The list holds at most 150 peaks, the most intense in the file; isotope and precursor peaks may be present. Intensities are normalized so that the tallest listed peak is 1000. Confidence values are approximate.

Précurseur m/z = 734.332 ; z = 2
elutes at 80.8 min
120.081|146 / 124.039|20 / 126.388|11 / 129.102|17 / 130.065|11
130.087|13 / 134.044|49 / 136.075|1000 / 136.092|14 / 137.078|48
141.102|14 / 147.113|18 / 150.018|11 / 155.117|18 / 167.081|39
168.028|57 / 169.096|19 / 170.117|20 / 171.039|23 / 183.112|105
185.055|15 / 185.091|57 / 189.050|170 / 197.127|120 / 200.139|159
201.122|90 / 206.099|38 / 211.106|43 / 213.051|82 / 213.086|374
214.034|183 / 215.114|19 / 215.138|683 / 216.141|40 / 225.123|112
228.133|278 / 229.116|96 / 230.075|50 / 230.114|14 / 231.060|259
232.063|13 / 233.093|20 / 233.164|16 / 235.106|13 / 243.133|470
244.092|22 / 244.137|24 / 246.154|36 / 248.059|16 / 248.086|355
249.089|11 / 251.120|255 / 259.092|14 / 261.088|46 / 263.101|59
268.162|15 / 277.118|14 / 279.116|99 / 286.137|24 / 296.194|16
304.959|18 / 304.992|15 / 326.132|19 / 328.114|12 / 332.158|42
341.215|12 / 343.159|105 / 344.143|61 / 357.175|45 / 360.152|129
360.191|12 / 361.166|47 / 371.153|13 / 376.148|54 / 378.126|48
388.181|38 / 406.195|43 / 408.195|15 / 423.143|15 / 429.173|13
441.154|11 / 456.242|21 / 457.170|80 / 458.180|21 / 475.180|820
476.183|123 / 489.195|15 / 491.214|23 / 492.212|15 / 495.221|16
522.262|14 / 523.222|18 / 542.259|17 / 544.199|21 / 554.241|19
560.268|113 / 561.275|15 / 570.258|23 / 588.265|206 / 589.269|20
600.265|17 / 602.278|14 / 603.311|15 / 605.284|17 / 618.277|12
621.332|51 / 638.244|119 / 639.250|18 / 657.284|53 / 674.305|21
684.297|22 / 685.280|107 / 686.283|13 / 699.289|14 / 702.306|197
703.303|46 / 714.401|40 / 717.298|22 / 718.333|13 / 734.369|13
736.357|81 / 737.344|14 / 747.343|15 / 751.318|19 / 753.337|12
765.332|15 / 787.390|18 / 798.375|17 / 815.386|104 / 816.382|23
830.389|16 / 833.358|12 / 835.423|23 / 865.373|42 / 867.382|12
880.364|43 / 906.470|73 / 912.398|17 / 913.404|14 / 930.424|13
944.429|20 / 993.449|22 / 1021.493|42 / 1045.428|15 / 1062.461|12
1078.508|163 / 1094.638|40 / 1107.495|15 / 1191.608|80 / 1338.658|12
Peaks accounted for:
134.044	y1
248.086	y2
361.166	y3
1062.461	y9
243.133	b2
406.195	b3
618.277	b5
765.332	b6
880.364	b7
993.449	b8
1107.495	b9
230.075	y2-H2O
231.060	y2-NH3
343.159	y3-H2O
344.143	y3-NH3
458.180	y4-NH3
833.358	y7-NH3
225.123	b2-H2O
388.181	b3-H2O
600.265	b5-H2O
215.138	a2
737.344	a6
341.215	int LNL
360.152	int PDF
376.148	int YPD
378.126	int DFD
456.242	int DLNL
475.180	int PDFD
491.214	int DFDL
588.265	int PDFDL
702.306	int PDFDLN
120.081	imm F
136.075	imm Y
137.078	imm Y isotope
216.141	a2 isotope
232.063	y2-NH3 isotope
244.137	b2 isotope
249.089	y2 isotope
476.183	int PDFD isotope
589.269	int PDFDL isotope
703.303	int PDFDLN isotope
Top hit: ELYPDFDLNLND
Posterior probability: 99%
Mods: none
Theoretical neutral mass: 1466.6565 Da
Bonds covered: 9 of 11
Source protein: DNA repair protein SWI5 homolog (Swi5, Q8K3D3)
Residues: 78-89
Measured neutral mass: 1466.649 Da

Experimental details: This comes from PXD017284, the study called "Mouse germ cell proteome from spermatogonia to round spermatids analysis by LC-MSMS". Organism of origin: Mus musculus. Experimental condition: material: male germ cells; fraction: fraction 1. The digestion used trypsin. Recorded with HCD fragmentation (instrument: Q Exactive HF).